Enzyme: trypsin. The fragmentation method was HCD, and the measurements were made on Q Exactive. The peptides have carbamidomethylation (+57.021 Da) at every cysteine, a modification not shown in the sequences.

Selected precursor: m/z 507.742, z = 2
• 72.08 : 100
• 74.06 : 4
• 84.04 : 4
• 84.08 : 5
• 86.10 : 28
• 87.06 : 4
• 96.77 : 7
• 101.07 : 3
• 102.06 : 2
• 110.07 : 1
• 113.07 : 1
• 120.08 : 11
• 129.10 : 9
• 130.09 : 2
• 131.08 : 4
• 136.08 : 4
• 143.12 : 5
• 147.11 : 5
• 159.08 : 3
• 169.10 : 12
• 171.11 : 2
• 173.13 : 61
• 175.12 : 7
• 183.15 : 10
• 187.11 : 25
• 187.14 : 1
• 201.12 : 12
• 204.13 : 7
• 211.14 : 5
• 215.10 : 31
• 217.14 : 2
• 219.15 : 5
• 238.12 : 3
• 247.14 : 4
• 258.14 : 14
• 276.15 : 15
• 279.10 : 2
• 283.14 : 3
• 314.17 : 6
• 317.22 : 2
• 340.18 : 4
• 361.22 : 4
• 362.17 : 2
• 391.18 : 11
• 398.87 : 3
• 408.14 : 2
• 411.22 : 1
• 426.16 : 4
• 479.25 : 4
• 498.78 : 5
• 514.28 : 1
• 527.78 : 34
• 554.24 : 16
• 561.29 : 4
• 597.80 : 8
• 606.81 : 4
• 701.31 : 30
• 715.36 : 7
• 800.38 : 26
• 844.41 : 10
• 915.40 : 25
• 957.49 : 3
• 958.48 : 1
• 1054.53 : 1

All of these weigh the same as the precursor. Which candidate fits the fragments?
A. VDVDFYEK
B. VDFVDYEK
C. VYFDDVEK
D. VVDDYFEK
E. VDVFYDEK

E: VDVFYDEK.

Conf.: almost certain
Explained peaks: Imm-V at 72.08 | b2 at 215.10 | y5 at 701.31 | y6 at 800.38 | y7 at 915.40 | a2 at 187.11 | y4 at 554.24 | y2 at 276.15 | y2-H2O at 258.14 | Imm-F at 120.08 | y3 at 391.18 | y1-H2O at 129.10 | b3 at 314.17 | y1 at 147.11 | Imm-K-NH3 at 84.08 | internal VF-CO at 219.15 | internal FYD at 426.16 | Imm-E-H2O at 84.04 | Imm-Y at 136.08 | internal VF at 247.14 | internal YD at 279.10 | internal YDE at 408.14 | Imm-E at 102.06 | internal DVF at 362.17 | y1-NH3 at 130.09